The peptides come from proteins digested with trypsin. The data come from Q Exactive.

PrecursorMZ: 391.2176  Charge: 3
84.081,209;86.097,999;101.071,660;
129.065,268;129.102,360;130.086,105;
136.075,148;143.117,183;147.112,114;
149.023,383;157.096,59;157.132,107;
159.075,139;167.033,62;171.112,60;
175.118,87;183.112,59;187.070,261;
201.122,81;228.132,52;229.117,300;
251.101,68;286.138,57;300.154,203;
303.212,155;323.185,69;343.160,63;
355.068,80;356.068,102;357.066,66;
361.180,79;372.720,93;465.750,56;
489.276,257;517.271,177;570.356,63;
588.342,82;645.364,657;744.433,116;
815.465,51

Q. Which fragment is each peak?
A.
ion	m/z
y1 +K	147.112
y2 +R	303.212
y4 +AD	489.276
y5 +V	588.342
y6 +G	645.364
y6^2	323.185
y7 +V	744.433
y7^2	372.720
y8 +A	815.465
y9^2 +D	465.750
b2 +GA	129.065
y1-H2O	129.102
y1-NH3	130.086
a2	101.071
internal-AV-CO	143.117
internal-VG	157.096
internal-DA-CO	159.075
internal-AV	171.112
internal-DA	187.070
internal-LD-CO	201.122
internal-AVG	228.132
internal-LD	229.117
internal-DAV	286.138
internal-ALD	300.154
internal-DAVG	343.160
imm(K-NH3)	84.081
imm(L/I)	86.097

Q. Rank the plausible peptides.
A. GALDAVGVADRK
Probability correct: 99%

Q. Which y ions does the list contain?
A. y1, y2, y4, y5, y6, y7, y8 and y9.